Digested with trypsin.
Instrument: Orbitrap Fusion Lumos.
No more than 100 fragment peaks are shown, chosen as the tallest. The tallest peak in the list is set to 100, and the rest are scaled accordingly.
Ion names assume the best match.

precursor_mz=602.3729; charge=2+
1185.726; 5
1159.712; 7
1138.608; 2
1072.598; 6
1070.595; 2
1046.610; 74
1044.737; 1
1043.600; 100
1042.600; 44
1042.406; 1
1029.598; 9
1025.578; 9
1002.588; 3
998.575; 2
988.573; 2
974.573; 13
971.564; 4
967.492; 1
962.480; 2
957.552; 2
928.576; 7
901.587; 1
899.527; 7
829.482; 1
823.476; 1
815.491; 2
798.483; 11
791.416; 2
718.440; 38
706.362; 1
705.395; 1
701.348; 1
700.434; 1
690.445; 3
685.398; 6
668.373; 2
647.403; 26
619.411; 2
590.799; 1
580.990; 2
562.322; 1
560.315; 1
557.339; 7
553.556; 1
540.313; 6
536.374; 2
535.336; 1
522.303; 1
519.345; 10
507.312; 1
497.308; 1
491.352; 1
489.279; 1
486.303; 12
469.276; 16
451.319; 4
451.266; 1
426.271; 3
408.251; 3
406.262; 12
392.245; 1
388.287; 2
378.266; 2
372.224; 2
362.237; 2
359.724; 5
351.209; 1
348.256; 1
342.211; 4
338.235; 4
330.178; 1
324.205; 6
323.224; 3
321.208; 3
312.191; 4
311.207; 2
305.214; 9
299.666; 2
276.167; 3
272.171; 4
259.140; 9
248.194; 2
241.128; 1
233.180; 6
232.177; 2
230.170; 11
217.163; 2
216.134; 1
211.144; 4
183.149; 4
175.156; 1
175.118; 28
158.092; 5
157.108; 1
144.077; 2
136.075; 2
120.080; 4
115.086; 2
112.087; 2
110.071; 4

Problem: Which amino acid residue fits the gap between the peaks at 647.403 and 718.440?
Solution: The difference is 71.037, which corresponds to alanine (A), residue mass 71.037.

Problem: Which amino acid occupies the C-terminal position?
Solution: The residue is arginine (R).

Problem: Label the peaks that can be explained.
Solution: 175.118 = y1 +R | 276.167 = y2 +T | 486.303 = y4 +PL | 557.339 = y5 +A | 685.398 = y6 +Q | 798.483 = y7 +L | 406.262 = b1 +[TMTpro]-T | 519.345 = b2 +L | 647.403 = b3 +Q | 718.440 = b4 +A | 815.491 = b5 +P | 928.576 = b6 +L | 157.108 = y1-H2O | 158.092 = y1-NH3 | 259.140 = y2-NH3 | 372.224 = y3-NH3 | 469.276 = y4-NH3 | 540.313 = y5-NH3 | 668.373 = y6-NH3 | 700.434 = b4-H2O | 378.266 = a1 | 491.352 = a2 | 619.411 = a3 | 690.445 = a4 | 312.191 = int PLT | 112.087 = immonium R-NH3 | 305.214 = whole tag

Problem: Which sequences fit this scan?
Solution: [TMTpro]-TLQAPLTR
Est. probability: 0.99

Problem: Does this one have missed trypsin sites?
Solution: Zero missed sites.

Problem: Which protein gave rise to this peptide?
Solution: Iron-sulfur cluster co-chaperone protein HscB (Hscb, Q8K3A0), residues 129 to 136.